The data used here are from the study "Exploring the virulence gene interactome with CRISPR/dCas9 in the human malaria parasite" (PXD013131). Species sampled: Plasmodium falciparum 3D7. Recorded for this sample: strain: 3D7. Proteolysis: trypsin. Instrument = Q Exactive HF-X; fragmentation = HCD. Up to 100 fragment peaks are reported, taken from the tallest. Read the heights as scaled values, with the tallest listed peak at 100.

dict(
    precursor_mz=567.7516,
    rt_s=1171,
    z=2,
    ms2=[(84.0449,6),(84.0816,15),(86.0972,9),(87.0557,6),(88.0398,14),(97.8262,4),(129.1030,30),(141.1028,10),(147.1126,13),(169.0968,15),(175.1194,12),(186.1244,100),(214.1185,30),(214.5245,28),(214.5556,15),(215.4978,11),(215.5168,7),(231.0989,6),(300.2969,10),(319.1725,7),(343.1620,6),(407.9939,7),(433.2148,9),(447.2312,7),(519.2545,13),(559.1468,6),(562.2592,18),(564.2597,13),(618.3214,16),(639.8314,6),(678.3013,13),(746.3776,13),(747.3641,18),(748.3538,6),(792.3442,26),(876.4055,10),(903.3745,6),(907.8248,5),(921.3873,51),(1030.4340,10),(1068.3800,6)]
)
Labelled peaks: 175.1194 y1 +R, 319.1725 y3 +SG, 433.2148 y4 +N, 564.2597 y5 +M, 678.3013 y6 +N, 792.3442 y7 +N, 921.3873 y8 +E, 214.1185 b2 +NV, 343.1620 b3 +E, 903.3745 b8, 87.0557 a1, 186.1244 a2, 84.0449 E-H2O immonium
Top hit: NVENNMNSGR, 99%
Modifications: none
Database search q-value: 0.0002
Protein: Inner membrane complex protein 1f, putative (PF3D7_1351700, A0A5K1K988)
Organism: Plasmodium falciparum
Observed mass: 1133.489 Da
Order not shown by the fragments: N1-V2